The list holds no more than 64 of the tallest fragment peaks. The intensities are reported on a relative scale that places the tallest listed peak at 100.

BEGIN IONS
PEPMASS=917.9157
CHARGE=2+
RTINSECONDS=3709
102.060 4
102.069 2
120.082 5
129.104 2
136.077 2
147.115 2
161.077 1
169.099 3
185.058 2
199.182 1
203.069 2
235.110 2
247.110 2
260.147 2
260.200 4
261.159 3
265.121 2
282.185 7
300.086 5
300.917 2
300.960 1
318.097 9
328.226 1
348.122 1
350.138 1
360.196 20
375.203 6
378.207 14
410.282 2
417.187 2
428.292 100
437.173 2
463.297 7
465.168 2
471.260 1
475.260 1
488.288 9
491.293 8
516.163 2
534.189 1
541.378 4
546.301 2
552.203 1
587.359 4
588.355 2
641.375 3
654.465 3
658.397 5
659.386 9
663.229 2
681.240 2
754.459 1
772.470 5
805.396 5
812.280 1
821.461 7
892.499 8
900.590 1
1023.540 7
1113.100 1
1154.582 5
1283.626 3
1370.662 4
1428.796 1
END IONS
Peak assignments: 120.082 -> imm. F | 129.104 -> y1-H2O | 136.077 -> imm. Y | 147.115 -> y1 | 185.058 -> b2-H2O | 203.069 -> b2 | 261.159 -> y3 | 300.086 -> b3-H2O | 318.097 -> b3 | 350.138 -> internal SDF | 375.203 -> y4 | 437.173 -> a4 | 465.168 -> b4 | 471.260 -> y5-NH3 | 488.288 -> y5 | 534.189 -> b5-H2O | 552.203 -> b5 | 587.359 -> y6 | 641.375 -> y7-NH3 | 658.397 -> y7 | 663.229 -> b6-H2O | 681.240 -> b6 | 812.280 -> b7 | 821.461 -> y8 | 892.499 -> y9 | 1023.540 -> y10 | 1154.582 -> y11 | 1283.626 -> y12 | 1370.662 -> y13
First choice: DSDFSEMMAYAVLNGGK - 99%
Calculated monoisotopic mass: 1833.7913 Da | Matched intensity: 32% | Backbone bonds with an ion: 14 of 16 | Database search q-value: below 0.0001 | Protein: Polyprenyl synthetase family protein (KII88_06935, A0AB35G090) | Protein positions: 29-45 | Neutral mass: 1833.817 Da

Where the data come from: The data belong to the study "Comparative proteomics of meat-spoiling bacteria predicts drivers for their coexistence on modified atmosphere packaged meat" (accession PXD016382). Sample conditions: material: bacterial cells; medium: meat simulation medium; time: exponential growth phase. Digestion enzyme: trypsin. Fragmentation by HCD; spectra measured on Q Exactive HF-X.